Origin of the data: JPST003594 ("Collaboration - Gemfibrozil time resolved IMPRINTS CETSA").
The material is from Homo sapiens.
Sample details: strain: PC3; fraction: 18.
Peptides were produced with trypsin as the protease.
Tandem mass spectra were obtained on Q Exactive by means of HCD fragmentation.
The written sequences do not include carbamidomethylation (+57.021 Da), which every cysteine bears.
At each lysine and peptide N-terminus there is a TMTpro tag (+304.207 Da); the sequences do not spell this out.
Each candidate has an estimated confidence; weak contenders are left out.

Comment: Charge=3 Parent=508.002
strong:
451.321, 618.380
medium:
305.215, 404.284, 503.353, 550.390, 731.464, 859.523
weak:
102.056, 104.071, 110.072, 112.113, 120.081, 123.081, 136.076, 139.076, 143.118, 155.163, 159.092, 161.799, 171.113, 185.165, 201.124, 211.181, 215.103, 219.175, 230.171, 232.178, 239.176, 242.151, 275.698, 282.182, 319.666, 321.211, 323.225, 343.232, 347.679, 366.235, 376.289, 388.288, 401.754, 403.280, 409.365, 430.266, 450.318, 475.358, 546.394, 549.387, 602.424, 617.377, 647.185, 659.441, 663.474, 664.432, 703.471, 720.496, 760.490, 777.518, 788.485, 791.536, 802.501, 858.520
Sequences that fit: {"VVDIAGLVK": "99%"}
Formula: C58[13C]14H126N12[15N]4O18 | Theoretical neutral mass: 1520.9787 Da | Backbone bonds with an ion: 8 of 8 | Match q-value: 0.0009 | From protein: Obg-like ATPase 1 (OLA1, Q9NTK5) | Residues: 90-98 | Precursor neutral mass: 1520.984 Da | Residues whose order the peaks leave open: none
Fragment annotation:
451.32  y1
550.39  y2
275.70  y2^2
663.47  y3
720.50  y4
791.54  y5
404.28  b1
503.35  b2
618.38  b3
731.46  b4
802.50  b5
859.52  b6
703.47  y4-NH3
376.29  a1
475.36  a2
143.12  int(GL-CO)
171.11  int(GL)
215.10  int(VD)
242.15  int(IAG)
305.22  whole tag